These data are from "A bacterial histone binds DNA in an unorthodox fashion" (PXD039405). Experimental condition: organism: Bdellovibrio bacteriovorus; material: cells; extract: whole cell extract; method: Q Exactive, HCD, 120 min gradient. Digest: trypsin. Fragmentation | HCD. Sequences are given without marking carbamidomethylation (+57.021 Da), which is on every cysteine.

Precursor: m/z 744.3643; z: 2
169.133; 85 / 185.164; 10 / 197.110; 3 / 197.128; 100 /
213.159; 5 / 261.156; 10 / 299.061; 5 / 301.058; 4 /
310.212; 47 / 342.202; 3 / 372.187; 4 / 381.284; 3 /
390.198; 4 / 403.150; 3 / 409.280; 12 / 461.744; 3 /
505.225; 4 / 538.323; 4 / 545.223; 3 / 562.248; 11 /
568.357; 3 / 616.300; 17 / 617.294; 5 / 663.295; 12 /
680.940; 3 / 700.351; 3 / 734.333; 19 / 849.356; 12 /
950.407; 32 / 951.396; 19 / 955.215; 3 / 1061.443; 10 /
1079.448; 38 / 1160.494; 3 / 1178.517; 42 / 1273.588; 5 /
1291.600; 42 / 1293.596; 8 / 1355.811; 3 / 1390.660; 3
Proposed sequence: PVIVETDATGDENK
Reliability: confident
Competing matches: n/a
Modified residues: none | Chemical formula: C62H102N16O26 | Precursor mass error: -0.7 ppm | Bonds covered: 12 of 13 | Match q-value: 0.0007 | Protein: Outer membrane protein beta-barrel domain-containing protein (B9G79_16855, A0A1Z3NCF5) | Position in protein: 85-98 | Taxon: Bdellovibrio bacteriovorus
Matched peaks: 197.13 (b2) | 169.13 (a2) | 310.21 (b3) | 1178.52 (y11) | 1291.60 (y12) | 1079.45 (y10) | 950.41 (y9) | 734.33 (y7) | 849.36 (y8) | 409.28 (b4) | 663.30 (y6) | 562.25 (y5) | 1061.44 (y10-H2O) | 261.16 (y2) | 185.16 (int VI-CO) | 213.16 (int VI) | 1273.59 (y12-H2O) | 372.19 (y3-H2O) | 538.32 (b5) | 505.23 (y4) | 390.20 (y3) | 1390.66 (y13) | 381.28 (a4) | 342.20 (int IVE) | 545.22 (y5-NH3)